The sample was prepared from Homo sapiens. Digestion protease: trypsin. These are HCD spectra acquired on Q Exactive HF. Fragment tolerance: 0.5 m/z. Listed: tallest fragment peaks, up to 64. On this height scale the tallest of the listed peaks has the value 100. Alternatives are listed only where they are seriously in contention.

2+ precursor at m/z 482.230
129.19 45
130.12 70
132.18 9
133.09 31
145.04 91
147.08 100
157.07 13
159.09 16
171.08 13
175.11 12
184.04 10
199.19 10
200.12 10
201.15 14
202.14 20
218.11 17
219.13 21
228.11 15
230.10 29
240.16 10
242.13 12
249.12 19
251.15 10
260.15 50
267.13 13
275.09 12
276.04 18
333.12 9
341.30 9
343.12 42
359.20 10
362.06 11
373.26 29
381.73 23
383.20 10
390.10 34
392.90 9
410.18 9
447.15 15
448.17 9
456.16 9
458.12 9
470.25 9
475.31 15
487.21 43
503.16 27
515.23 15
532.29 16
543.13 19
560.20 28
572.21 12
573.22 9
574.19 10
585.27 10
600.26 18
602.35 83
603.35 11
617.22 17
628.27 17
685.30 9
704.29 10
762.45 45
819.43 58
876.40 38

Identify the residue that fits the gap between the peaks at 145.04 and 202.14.
Here the gap is 57.10, a match for glycine (G) with its residue mass of 57.02.

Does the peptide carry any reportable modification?
Yes. Mods: carbamidomethylation on C4.

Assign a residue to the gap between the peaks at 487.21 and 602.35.
The residue mass of aspartate (D) is 115.03, which matches the gap of 115.14.

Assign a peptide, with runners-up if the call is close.
1. SGGC(cam)DNLIK, 0.99

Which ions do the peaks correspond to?
147.08: y1, 260.15: y2, 373.26: y3, 487.21: y4, 602.35: y5, 762.45: y6, 381.73: y6^2, 819.43: y7, 410.18: y7^2, 876.40: y8, 145.04: b2, 202.14: b3, 362.06: b4, 704.29: b7, 242.13: y2-H2O, 470.25: y4-NH3, 585.27: y5-NH3, 184.04: b3-H2O, 603.35: y5 13C

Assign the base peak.
The m/z 147.08 peak is y1, meaning the last residue (K), charge 1+.

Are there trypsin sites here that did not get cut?
No, none.

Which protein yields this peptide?
Protein SEC13 homolog (SEC13, P55735), residues 184 to 192.

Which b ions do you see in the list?
b2, b3, b4 and b7.